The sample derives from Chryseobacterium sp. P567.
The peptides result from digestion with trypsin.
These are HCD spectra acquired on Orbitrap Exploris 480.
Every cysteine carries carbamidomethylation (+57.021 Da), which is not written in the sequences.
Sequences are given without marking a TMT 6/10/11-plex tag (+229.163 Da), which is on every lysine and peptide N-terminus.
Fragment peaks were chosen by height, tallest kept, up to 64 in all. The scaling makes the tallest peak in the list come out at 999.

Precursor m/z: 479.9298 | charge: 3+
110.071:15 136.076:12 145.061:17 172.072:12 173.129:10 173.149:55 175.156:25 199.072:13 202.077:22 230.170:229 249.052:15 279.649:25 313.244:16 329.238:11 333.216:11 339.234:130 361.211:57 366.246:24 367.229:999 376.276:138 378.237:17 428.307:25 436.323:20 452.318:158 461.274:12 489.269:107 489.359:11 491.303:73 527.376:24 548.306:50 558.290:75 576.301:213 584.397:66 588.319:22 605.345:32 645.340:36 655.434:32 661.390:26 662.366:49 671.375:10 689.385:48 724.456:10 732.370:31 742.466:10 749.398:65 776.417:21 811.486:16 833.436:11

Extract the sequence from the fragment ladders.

From precursor m/z 479.9298 and charge 3+, the neutral mass comes to 1436.768 Da.

y ladder (C-terminus first), start = water + proton (19.018):
y1 376.276: +357.258 = K(+229.16)
y2 491.303: +115.027 = D
y3 605.345: +114.042 = N
y4 662.366: +57.021 = G
y5 749.398: +87.032 = S
How far from the last y ion to MH+? 688.38 = a gap, left open

Stepping through the b ions from the N-terminus, beginning from a proton (1.007):
b1 361.211: +360.204 = M with the terminal +229.16
b2 489.269: +128.058 = Q
b3 576.301: +87.032 = S
b4 689.385: +113.084 = L/I
b5 776.417: +87.032 = S
b6 833.436: +57.019 = G
From the last b ion to the whole peptide (MH+ - H2O): 586.33 = a gap, left open

The matching sequence is MQSLSGNDK, which has a calculated mass of 1436.770 Da. Caveat: nothing in these steps tells L from I.

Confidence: 99%
Peaks accounted for: intact tag (230.17), a1 (333.22), b1 (361.21), y1 (376.28), a2 (461.27), b2 (489.27), y2 (491.30), a3 (548.31), b3-H2O (558.29), b3 (576.30), y3-NH3 (588.32), y3 (605.35), y4-NH3 (645.34), a4 (661.39), y4 (662.37), b4-H2O (671.38), b4 (689.39), y5-NH3 (732.37), y5 (749.40), b5 (776.42), b6 (833.44)